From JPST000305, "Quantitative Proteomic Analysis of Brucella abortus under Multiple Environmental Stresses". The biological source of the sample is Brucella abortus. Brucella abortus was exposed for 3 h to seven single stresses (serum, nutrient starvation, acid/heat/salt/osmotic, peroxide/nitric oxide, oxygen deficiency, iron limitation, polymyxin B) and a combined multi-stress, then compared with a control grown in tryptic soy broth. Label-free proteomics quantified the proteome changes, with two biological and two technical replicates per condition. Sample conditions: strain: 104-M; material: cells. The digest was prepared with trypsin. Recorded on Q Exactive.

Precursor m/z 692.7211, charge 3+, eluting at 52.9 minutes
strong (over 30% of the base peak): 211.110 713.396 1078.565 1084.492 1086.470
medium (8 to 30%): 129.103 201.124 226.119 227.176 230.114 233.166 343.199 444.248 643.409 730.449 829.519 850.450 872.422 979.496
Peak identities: 713.396 [y7] | 850.450 [y8 +H] | 979.496 [y9 +E] | 1078.565 [y10 +V] | 343.199 [b3 +KDV] | 444.248 [b4 +T] | 226.119 [b2-H2O] | 201.124 [internal VT]
Ranked matches:
1. KDVTVAVTAIVEHPALDAAR (high, 90%)
PTMs: none | Precursor error: +1.9 ppm | Matched intensity: 44% | Bond coverage: 6 of 19 | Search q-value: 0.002 | From protein: ABC transporter, periplasmic substrate-binding protein, hypothetical (BruAb1_2028, Q57AK5) | Position in protein: 25-44 | Protein's organism: Brucella abortus